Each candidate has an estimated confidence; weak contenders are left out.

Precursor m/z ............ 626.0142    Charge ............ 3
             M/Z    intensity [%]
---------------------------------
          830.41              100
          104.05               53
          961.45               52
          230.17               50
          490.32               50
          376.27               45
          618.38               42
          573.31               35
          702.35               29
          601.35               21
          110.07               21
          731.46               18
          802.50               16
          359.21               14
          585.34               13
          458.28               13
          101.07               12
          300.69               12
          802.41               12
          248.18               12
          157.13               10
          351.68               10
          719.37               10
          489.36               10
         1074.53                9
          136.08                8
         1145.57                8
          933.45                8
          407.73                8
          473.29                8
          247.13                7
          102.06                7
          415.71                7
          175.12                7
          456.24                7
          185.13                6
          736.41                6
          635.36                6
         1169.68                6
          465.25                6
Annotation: {"376.27": "y_1 +K(tmt)", "490.32": "y_2 +N", "618.38": "y_3 +Q", "731.46": "y_4 +I", "802.50": "y_5 +A", "359.21": "b_1 +(tmt)-E", "458.28": "b_2 +V", "573.31": "b_3 +D", "702.35": "b_4 +E", "830.41": "b_5 +Q", "961.45": "b_6 +M", "1074.53": "b_7 +L", "1145.57": "b_8 +A", "473.29": "y_2-NH3", "601.35": "y_3-NH3", "802.41": "a_5", "933.45": "a_6", "157.13": "int LA-CO", "185.13": "int LA", "101.07": "imm. Q", "102.06": "imm. E", "104.05": "imm. M", "230.17": "whole tag"}
Ranked matches:
#1 (tmt)-EVDEQMLAIQNK(tmt), 0.99
PTMs: a TMT 6/10/11-plex tag on the N-terminus and a TMT 6/10/11-plex tag on K12
Formula: C75[13C]8H140N18[15N]2O26S
Backbone bonds with an ion: 11 of 11
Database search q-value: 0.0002
Protein: Tubulin beta-6 chain (Tubb6, Q922F4)
Protein positions: 325-336
Protein's organism: Mus musculus

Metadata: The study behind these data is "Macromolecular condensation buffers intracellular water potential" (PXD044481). Origin (species): Mus musculus. Experimental condition: material: primary lung fibroblasts; tmt channels: control, hypoosmotic, hyperosmotic, low temperature, high temperature (duplicates) mixed in one run. Enzyme used for proteolysis: trypsin. Recorded with HCD fragmentation (instrument: Q Exactive).